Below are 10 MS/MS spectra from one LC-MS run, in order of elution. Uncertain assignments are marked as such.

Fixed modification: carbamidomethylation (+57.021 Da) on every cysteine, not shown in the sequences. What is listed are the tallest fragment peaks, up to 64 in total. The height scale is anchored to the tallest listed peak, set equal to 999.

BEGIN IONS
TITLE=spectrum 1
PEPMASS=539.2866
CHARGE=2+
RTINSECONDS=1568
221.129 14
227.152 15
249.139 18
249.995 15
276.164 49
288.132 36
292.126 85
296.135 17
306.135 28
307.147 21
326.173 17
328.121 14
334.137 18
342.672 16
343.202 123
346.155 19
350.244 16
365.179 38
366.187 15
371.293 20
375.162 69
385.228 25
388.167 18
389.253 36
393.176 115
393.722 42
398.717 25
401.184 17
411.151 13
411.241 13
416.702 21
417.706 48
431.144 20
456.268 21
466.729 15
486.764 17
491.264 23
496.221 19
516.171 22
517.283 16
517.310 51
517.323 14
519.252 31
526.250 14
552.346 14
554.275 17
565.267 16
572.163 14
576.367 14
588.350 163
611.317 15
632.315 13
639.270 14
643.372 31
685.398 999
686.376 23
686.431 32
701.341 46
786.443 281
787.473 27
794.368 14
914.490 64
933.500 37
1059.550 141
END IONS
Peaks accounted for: {"y_2": 276.164, "y_3": 389.253, "y_4": 517.310, "y_5": 588.350, "y_6": 685.398, "y_6^2+": 343.202, "y_7": 786.443, "y_7^2+": 393.722, "y_8": 933.500, "b_3": 292.126, "b_4": 393.176, "y_9-H2O^2+": 486.764, "b_4-H2O": 375.162, "a_4": 365.179}
ID: SGFTPAQITR
Probability: 0.99
Alternative assignments: n/a
Precursor mass error: -2.6 ppm; Intensity explained: 64%; Specificity: one end was not made by the enzyme

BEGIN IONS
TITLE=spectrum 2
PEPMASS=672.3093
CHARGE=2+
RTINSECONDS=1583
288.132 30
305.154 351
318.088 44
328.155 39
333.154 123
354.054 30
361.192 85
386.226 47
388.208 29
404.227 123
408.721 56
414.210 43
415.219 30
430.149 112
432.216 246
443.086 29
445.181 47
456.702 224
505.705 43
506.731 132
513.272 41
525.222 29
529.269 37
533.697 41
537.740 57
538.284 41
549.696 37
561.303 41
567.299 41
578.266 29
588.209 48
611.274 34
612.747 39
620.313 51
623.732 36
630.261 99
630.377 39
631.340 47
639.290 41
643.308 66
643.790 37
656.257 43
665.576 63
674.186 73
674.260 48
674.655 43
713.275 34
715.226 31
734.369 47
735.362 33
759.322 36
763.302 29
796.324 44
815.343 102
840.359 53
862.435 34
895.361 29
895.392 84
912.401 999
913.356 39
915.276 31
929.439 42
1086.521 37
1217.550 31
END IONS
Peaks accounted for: {"y_3": 430.149, "y_5": 630.261, "y_8": 815.343, "y_9": 912.401, "y_9^2+": 456.702, "b_4": 333.154, "b_5": 432.216, "b_6": 529.269, "b_8": 643.308, "y_4-H2O": 525.222, "y_9-NH3": 895.361, "b_5-H2O": 414.210, "a_5": 404.227}
ID: AGGFVPGGASLHNC
Probability: 0.85
Alternative assignments: n/a
Precursor mass error: -3.5 ppm; Intensity explained: 47%; Specificity: one end was not made by the enzyme

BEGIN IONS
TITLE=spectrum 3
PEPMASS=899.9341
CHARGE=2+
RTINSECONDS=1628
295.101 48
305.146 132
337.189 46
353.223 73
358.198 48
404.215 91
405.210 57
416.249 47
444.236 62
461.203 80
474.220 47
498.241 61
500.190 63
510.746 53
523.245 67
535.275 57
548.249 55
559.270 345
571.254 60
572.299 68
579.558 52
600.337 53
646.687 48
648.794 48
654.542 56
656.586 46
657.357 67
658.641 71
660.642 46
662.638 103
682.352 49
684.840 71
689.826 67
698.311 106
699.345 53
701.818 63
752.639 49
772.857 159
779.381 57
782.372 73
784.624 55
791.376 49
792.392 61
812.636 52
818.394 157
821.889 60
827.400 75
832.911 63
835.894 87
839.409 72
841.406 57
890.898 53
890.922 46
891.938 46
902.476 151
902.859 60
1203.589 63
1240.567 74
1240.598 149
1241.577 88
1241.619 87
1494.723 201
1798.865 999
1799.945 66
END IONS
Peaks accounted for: {"y_3": 305.146, "y_4": 404.215, "y_6": 600.337, "y_7": 657.357, "y_12": 1240.598, "y_16^2+": 821.889, "b_6": 559.270, "b_13^2+": 648.794, "b_15": 1494.723, "b_16^2+": 791.376, "y_17-H2O^2+": 841.406, "b_16-H2O^2+": 782.372, "prec-H2O^2+": 890.922, "prec": 1798.865}
ID: VGVSTDPDAHYGPVVSAQ
Probability: 0.90
Alternative assignments: n/a
Precursor mass error: +0.2 ppm; Intensity explained: 41%; Specificity: one end was not made by the enzyme

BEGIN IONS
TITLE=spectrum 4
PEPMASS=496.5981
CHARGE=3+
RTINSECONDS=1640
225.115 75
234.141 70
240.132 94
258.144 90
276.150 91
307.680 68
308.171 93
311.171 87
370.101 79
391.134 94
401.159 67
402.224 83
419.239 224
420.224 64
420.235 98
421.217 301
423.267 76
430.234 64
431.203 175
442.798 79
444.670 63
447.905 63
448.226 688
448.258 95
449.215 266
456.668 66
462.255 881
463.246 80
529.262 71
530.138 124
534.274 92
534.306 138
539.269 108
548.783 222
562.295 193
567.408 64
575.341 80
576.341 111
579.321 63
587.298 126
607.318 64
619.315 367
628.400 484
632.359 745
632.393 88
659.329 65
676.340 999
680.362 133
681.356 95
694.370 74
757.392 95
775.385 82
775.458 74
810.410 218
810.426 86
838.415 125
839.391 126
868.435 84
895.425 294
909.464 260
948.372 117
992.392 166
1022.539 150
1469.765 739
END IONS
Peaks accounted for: {"y_2": 276.150, "y_4": 462.255, "y_5": 575.341, "y_6": 632.359, "y_9": 909.464, "y_10": 1022.539, "y_13^2+": 680.362, "b_5": 579.321, "y_2-H2O": 258.144, "y_6-H2O^2+": 307.680, "y_6-NH3^2+": 308.171, "b_3-H2O": 311.171, "b_4-H2O": 448.226, "b_4-NH3": 449.215, "b_4-NH3^2+": 225.115, "b_5-NH3": 562.295, "b_6-NH3": 619.315, "b_7-NH3": 676.340, "b_8-H2O": 838.415, "b_8-NH3": 839.391, "b_9-H2O": 895.425, "b_11-NH3^2+": 548.783}
ID: QLSHLGGYGLSVEK
Probability: 0.99
Alternative assignments: n/a
Precursor mass error: -3.7 ppm; Intensity explained: 53%; Specificity: one end was not made by the enzyme

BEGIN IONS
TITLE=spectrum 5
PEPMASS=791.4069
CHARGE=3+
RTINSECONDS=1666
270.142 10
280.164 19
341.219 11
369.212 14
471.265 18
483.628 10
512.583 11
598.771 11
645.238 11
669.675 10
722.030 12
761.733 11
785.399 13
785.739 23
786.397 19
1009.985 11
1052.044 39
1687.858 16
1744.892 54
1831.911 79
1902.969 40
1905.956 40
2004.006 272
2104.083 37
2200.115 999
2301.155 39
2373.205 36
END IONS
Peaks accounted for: {"y_14": 1687.858, "y_15": 1744.892, "y_16": 1831.911, "y_17": 1902.969, "y_18": 2004.006, "y_19^2+": 1052.044, "y_20": 2200.115, "y_21": 2301.155, "b_3": 270.142, "b_4": 369.212, "a_4": 341.219, "prec-H2O^3+": 785.399, "prec-NH3^3+": 785.739}
ID: ATPVTASGCVRPVENTNCLVVK
Probability: 0.90
Alternative assignments: n/a
Precursor mass error: +0.0 ppm; Intensity explained: 86%; Specificity: one end was not made by the enzyme

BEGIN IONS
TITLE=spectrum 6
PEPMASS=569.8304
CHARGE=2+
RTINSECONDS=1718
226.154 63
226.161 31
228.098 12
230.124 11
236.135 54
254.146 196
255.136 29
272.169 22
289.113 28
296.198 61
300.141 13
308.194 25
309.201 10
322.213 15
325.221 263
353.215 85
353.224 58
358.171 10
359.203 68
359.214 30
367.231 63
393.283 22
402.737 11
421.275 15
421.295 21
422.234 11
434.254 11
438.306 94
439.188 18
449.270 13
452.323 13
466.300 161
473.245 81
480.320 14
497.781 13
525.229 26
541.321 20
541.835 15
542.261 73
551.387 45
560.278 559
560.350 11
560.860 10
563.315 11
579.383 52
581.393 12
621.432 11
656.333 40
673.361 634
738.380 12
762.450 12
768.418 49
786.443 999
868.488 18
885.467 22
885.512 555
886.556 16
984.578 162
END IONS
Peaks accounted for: {"y_2": 272.169, "y_3": 359.203, "y_4": 473.245, "y_5": 560.278, "y_6": 673.361, "y_7": 786.443, "y_8": 885.512, "y_9": 984.578, "y_10^2+": 541.321, "b_3": 254.146, "b_4": 353.215, "b_5": 466.300, "b_6": 579.383, "y_5-H2O": 542.261, "y_6-NH3": 656.333, "y_8-NH3": 868.488, "y_8-H2O^2+": 434.254, "b_3-H2O": 236.135, "b_8-H2O": 762.450, "a_3": 226.154, "a_4": 325.221, "a_5": 438.306, "a_6": 551.387, "int. SNS": 289.113, "int. PVV": 296.198}
ID: GPVVLISNSPR
Probability: 0.99
Alternative assignments: n/a
Precursor mass error: -3.8 ppm; Intensity explained: 87%

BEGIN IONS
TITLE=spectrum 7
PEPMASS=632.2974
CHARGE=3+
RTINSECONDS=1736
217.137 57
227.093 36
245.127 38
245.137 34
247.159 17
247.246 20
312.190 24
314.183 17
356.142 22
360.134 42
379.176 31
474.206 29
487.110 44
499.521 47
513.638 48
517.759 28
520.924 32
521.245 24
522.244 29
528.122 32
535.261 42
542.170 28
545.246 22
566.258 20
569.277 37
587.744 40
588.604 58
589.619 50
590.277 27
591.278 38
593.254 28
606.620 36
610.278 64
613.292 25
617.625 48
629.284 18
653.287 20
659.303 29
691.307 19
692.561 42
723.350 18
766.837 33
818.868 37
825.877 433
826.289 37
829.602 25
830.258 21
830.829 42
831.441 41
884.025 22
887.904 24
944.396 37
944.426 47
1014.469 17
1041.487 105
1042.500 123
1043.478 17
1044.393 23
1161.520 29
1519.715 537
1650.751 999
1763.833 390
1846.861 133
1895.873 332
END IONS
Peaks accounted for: {"y_5": 659.303, "y_8": 944.426, "y_9": 1041.487, "y_9^2+": 521.245, "y_13": 1519.715, "y_14": 1650.751, "y_14^2+": 825.877, "y_15": 1763.833, "b_2": 245.137, "y_3-H2O": 356.142, "y_10-NH3": 1161.520, "b_11-NH3^2+": 610.278, "a_2": 217.137, "int. MNN": 360.134}
ID: MLMNNLHPDVAERPEE
Probability: 0.50
Alternative assignments: n/a

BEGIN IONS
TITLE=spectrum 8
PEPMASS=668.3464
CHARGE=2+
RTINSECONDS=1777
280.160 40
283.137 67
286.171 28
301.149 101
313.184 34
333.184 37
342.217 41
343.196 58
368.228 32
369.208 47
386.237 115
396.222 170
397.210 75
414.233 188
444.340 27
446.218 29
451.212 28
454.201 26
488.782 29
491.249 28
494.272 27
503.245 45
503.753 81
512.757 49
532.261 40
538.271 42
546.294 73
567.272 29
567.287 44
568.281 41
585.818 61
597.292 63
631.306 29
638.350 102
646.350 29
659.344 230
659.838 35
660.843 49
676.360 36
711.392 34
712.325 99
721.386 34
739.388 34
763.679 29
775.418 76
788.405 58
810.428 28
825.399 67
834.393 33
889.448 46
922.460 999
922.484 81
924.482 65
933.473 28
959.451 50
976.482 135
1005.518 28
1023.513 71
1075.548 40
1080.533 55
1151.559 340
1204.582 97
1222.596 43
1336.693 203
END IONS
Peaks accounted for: {"y_5": 597.292, "y_6": 712.325, "y_7": 825.399, "y_8": 922.460, "y_9": 1023.513, "y_10": 1080.533, "y_11": 1151.559, "y_12": 1222.596, "b_4": 313.184, "b_5": 414.233, "b_8": 739.388, "b_9": 810.428, "y_9-H2O": 1005.518, "y_9-H2O^2+": 503.245, "y_9-NH3^2+": 503.753, "y_10-NH3^2+": 532.261, "y_11-H2O^2+": 567.287, "y_12-H2O": 1204.582, "b_5-H2O": 396.222, "b_8-H2O": 721.386, "b_12-H2O^2+": 585.818, "a_5": 386.237, "prec-H2O^2+": 659.344, "prec-NH3^2+": 659.838, "int. AAGT": 301.149, "int. GTPI": 369.208, "int. PIDAIQ": 638.350}
ID: IAAGTPIDAIQHE
Probability: 0.99
Alternative assignments: n/a
Precursor mass error: -3.6 ppm; Intensity explained: 64%; Specificity: one end was not made by the enzyme

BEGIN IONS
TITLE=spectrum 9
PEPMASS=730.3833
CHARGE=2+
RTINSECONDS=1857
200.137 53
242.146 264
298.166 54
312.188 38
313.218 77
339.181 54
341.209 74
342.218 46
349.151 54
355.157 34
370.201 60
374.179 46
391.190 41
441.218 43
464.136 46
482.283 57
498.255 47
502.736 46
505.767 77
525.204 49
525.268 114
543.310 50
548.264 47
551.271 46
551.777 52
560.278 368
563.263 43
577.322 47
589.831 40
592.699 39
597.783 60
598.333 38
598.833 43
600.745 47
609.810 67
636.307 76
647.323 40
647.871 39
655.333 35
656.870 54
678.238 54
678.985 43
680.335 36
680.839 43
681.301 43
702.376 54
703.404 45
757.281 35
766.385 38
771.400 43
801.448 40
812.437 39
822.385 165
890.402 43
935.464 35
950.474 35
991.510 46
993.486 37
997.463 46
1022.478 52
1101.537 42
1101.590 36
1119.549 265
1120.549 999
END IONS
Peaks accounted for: {"y_5": 563.263, "y_8": 822.385, "y_9": 935.464, "y_11": 1119.549, "y_11^2+": 560.278, "y_12^2+": 609.810, "b_3": 242.146, "y_7-H2O^2+": 374.179, "y_11-H2O": 1101.537, "y_11-H2O^2+": 551.271, "y_11-H2O^2+ M+1": 551.777}
ID: LGAVPSLGTTVDDSK
Probability: 0.90
Alternative assignments: n/a
Precursor mass error: -3.1 ppm; Intensity explained: 28%; Specificity: one end was not made by the enzyme

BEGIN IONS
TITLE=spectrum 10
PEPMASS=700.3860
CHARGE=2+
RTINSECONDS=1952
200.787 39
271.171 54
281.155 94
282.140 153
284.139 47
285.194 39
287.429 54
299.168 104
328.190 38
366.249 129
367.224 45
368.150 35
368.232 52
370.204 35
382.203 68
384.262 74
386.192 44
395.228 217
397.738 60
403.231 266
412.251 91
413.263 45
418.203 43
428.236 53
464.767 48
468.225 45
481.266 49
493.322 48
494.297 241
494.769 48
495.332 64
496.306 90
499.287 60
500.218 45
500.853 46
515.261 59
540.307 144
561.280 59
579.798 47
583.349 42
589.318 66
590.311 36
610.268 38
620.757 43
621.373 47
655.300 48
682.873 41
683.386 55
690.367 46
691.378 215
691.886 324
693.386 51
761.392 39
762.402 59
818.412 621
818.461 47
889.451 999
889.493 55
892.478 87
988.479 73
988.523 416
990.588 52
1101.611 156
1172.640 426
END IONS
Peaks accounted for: {"y_4": 403.231, "y_5": 589.318, "y_6": 690.367, "y_7": 761.392, "y_8": 818.412, "y_9": 889.451, "y_10": 988.523, "y_10^2+": 494.769, "y_11": 1101.611, "y_12": 1172.640, "b_3": 299.168, "b_4": 412.251, "b_3-NH3": 282.140, "b_4-NH3": 395.228, "b_5-H2O": 493.322, "b_5-NH3": 494.297, "b_7-H2O": 621.373, "b_8-NH3": 693.386, "a_4": 384.262, "prec-H2O^2+": 691.378, "prec-NH3^2+": 691.886}
ID: QVAIVAGATWGQAK
Probability: 0.99
Alternative assignments: n/a
Precursor mass error: -3.2 ppm; Intensity explained: 66%; Specificity: one end was not made by the enzyme

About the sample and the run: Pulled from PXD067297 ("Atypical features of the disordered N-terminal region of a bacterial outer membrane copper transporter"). The sample material stems from Caulobacter vibrioides NA1000. Sample details: strain: NA1000; medium: PYE. Enzymatic digestion was performed using trypsin. Source instrument: timsTOF Pro.